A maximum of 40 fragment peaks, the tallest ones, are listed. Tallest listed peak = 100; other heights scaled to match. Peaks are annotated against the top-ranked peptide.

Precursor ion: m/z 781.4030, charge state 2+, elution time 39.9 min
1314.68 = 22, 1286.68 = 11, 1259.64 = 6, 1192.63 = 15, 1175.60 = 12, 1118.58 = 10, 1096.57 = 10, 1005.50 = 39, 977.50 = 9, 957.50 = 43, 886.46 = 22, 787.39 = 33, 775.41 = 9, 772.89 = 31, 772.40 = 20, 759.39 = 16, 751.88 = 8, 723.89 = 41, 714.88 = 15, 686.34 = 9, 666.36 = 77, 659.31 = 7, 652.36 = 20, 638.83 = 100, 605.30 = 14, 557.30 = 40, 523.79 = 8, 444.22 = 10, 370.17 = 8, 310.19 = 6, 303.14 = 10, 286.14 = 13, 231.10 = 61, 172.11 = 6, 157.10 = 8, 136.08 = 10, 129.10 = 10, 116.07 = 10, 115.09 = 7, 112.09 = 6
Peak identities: 231.10: y2 | 444.22: y4 | 557.30: y5 | 686.34: y6 | 787.39: y7 | 886.46: y8 | 957.50: y9 | 638.83: y11++ | 157.10: b2 | 286.14: b3 | 605.30: b5 | 775.41: b7 | 1005.50: b9 | 1118.58: b10 | 1175.60: b11 | 666.36: b12++ | 714.88: b13++ | 370.17: y3-NH3 | 1096.57: y10-NH3 | 1259.64: y11-NH3 | 659.31: b6-NH3 | 1314.68: b12-NH3 | 129.10: a2 | 977.50: a9 | 772.40: precursor-H2O++ | 772.89: precursor-NH3++ | 112.09: Imm-R-NH3 | 136.08: Imm-Y
Assignment: VGEYRAVTELGRPD
Estimated confidence: 0.99
Mods: none; Mass error: +1.2 ppm; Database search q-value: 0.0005; From protein: HLA class II histocompatibility antigen, DR beta 5 chain (HLA-DRB5, Q30154); Taxon: Homo sapiens; Measured neutral mass: 1560.791 Da; Stretches of unproven order: V1-G2, Y4-R5

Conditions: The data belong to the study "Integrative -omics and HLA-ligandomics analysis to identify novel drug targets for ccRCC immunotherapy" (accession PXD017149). Sample source (organism): Homo sapiens. Conditions of this sample: material: tumor tissue; clinical group: clear cell renal cell carcinoma; extract: HLA class II peptides (Tü39 and L243 immunoprecipitation). The peptides went into the measurement without being digested by a protease. Instrument used: LTQ Orbitrap. Fragmentation used: HCD.